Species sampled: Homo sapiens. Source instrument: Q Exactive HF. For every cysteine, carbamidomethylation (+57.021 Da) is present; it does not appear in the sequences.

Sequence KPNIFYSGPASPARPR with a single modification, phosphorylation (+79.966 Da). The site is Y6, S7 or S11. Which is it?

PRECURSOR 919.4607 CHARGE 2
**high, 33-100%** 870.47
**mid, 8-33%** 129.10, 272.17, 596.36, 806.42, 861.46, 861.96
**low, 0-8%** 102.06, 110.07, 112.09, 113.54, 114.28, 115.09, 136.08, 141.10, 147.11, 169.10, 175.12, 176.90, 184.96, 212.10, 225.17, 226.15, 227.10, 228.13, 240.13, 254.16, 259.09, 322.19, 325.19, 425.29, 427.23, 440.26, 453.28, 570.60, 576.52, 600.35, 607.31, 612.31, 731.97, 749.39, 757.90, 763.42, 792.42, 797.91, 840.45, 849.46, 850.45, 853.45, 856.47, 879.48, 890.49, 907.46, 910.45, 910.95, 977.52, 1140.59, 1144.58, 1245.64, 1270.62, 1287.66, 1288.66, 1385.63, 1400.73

What is seen for b7 at 850.45 and b8 at 907.46 fits S11 and does not fit S7. b6 at 763.42, b7 at 850.45 and b8 at 907.46 will fit S11 but will not fit Y6. The residue carrying it is S11: KPNIFYSGPAS[Phospho]PARPR.

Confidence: very high
Ions assigned: [(112.09, "Imm-R-NH3"), (136.08, "Imm-Y"), (141.10, "internal PA-CO"), (169.10, "internal PA"), (175.12, "y1"), (212.10, "internal PN"), (226.15, "b2"), (228.13, "internal NI"), (254.16, "y2-H2O"), (272.17, "y2"), (322.19, "b3-H2O"), (325.19, "internal PNI"), (425.29, "a4"), (453.28, "b4"), (596.36, "y5"), (600.35, "b5"), (757.90, "y14-H3PO4++"), (763.42, "b6"), (806.42, "y15-H3PO4++"), (850.45, "b7"), (870.47, "precursor-H3PO4++"), (879.48, "a8"), (890.49, "y9-H3PO4"), (907.46, "b8"), (910.45, "precursor-H2O++"), (910.95, "precursor-NH3++"), (977.52, "y10-H3PO4"), (1140.59, "y11-H3PO4"), (1144.58, "b11-H3PO4"), (1287.66, "y12-H3PO4"), (1288.66, "y12-H3PO4 isotope"), (1385.63, "y12"), (1400.73, "y13-H3PO4")]